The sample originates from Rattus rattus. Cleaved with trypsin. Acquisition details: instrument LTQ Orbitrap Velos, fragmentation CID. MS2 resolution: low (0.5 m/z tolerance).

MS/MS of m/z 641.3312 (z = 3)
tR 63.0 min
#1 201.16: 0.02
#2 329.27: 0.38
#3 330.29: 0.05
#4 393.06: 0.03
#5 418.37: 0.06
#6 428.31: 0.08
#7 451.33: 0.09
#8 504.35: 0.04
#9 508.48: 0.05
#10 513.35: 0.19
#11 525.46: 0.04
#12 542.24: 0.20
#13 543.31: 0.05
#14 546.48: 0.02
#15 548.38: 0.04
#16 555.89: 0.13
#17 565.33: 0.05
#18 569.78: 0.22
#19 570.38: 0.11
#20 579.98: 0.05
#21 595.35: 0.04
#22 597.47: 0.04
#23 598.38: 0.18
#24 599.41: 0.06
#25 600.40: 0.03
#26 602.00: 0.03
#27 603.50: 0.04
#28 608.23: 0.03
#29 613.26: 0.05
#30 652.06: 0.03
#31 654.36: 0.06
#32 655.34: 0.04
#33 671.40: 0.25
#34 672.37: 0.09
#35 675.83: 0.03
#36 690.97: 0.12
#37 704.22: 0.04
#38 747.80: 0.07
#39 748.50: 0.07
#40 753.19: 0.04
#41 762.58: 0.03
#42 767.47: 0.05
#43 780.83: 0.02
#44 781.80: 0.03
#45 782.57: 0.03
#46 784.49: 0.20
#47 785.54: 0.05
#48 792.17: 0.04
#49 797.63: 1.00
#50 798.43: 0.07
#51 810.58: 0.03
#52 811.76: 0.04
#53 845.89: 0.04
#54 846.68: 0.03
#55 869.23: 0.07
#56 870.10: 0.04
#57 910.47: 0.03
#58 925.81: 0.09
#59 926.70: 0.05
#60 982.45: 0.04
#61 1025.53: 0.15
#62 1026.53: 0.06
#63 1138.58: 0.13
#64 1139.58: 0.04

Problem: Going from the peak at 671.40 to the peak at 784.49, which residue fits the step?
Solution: It works out to 113.09, which fits leucine or isoleucine (L/I) (residue mass 113.08).

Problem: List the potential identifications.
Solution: [iTRAQ8plex]-LM[Oxidation]GC[Carbamidomethyl]QDILENVPGR
Confidence in the match: 99%

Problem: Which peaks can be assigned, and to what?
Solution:
329.27  y3
418.37  b1
428.31  y4
513.35  b6++
542.24  y5
543.31  y5 M+1
565.33  b2
569.78  b7++
654.36  y6-NH3
671.40  y6
672.37  y6 M+1
690.97  b9++
767.47  y7-NH3
784.49  y7
785.54  y7 M+1
797.63  b11++
910.47  b5
1025.53  b6
1026.53  b6 M+1
1138.58  b7
1139.58  b7 M+1

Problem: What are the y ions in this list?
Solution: y3, y4, y5, y6 and y7.

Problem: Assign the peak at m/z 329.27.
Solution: The peak at m/z 329.27 is the ion y3, which here means the last 3 residues (PGR), charge 1+.

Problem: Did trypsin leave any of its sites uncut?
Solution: None were missed.

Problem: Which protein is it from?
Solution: protein kinase C (Pkn2, A0ABK0LLU6, Rattus norvegicus), residues 340 to 353.